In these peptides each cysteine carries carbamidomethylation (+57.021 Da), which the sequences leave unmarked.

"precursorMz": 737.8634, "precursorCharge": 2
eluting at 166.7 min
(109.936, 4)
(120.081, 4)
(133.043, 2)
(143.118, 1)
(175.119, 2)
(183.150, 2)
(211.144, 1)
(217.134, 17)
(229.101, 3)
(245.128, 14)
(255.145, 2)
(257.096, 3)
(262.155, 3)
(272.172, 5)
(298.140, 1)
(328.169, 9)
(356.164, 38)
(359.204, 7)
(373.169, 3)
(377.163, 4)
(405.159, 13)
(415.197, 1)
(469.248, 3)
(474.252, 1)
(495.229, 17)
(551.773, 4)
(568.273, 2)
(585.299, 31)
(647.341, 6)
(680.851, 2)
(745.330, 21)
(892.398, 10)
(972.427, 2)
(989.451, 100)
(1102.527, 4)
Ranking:
1. CIVLPFCPESPR (very high, 99%)
Modified residues: only the fixed ones
Elemental formula: C65H103N17O18S2
Theoretical neutral mass: 1473.7108 Da
Explained intensity: 77%
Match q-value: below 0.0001
Protein match: Solute carrier family 2, facilitated glucose transporter member 1 (SLC2A1, P11166)
Protein positions: 201-212
Protein's organism: Homo sapiens
Peptide ends: one end was not made by the enzyme
Order taken from the database: C1-V3, P8-E9
Interpreted peaks: F immonium = 120.081, a1 = 133.043, y1 = 175.119, internal LP-CO = 183.150, internal LP = 211.144, internal PF-CO = 217.134, internal PF = 245.128, y2-NH3 = 255.145, y2 = 272.172, y3 = 359.204, y6^2+ = 373.169, internal PFC = 405.159, y8^2+ = 495.229, y9^2+ = 551.773, y5-NH3 = 568.273, y5 = 585.299, y6 = 745.330, y7 = 892.398, y8-NH3 = 972.427, y8 = 989.451, y9 = 1102.527

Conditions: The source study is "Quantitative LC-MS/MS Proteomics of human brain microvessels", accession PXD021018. Organism of origin: Homo sapiens. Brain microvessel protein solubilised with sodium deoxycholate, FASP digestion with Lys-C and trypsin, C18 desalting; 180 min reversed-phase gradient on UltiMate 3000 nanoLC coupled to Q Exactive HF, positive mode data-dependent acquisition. Sample conditions: material: brain microvessels; extract: tryptic peptides (FASP). Cleaved with trypsin. Measured on Q Exactive HF (HCD).